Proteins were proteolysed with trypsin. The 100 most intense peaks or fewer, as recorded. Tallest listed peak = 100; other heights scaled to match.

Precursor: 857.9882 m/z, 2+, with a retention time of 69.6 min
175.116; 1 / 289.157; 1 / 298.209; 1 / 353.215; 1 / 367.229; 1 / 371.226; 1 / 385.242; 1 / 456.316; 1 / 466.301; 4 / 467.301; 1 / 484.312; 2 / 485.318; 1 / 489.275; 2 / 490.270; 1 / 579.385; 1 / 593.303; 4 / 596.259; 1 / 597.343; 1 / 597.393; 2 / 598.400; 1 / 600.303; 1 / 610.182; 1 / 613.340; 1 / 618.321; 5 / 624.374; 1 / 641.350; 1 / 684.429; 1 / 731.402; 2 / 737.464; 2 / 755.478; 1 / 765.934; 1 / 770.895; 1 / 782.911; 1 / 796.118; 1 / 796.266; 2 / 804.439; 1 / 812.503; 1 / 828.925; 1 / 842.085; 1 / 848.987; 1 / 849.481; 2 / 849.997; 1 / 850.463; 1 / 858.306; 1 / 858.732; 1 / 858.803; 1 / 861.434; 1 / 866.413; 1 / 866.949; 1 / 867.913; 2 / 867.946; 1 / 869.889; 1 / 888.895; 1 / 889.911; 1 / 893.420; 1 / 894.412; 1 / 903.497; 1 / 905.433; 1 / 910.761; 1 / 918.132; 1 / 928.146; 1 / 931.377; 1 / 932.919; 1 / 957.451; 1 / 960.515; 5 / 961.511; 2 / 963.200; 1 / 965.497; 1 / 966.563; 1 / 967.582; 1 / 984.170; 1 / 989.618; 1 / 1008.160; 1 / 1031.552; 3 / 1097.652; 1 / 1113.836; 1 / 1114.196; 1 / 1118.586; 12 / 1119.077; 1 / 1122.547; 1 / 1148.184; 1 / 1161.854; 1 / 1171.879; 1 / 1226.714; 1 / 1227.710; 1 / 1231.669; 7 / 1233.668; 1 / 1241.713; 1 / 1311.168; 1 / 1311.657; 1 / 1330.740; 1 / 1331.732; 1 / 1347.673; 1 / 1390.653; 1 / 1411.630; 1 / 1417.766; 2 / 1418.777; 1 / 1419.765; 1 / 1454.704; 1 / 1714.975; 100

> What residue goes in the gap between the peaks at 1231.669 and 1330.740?
They sit 99.071 apart, and that matches valine (V) (residue mass 99.068).

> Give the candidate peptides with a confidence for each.
ALISVISAGTALESINR (prob. 0.99)

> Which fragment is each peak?
1714.975 precursor, 1118.586 y11, 1231.669 y12, 960.515 y9, 618.321 y5, 466.301 b5-H2O, 1031.552 y10, 484.312 b5, 731.402 y6, 961.511 y9 isotope, 597.393 b6, 849.481 precursor-NH3 2+, 489.275 y4, 737.464 b8-H2O, 1417.766 y14, 848.987 precursor-H2O 2+, 903.497 y8, 1226.714 b13, 367.229 b4-H2O, 289.157 y2, 467.301 b5-H2O isotope, 755.478 b8, 385.242 b4, 1418.777 y14 isotope, 485.318 b5 isotope, 684.429 b7, 1227.710 b13 isotope, 579.385 b6-H2O, 598.400 b6 isotope, 298.209 b3, 1330.740 y13, 765.934 y15 2+, 175.116 y1, 1097.652 b12, 1331.732 y13 isotope, 966.563 b11-H2O, 600.303 y5-H2O, 456.316 a5, 812.503 b9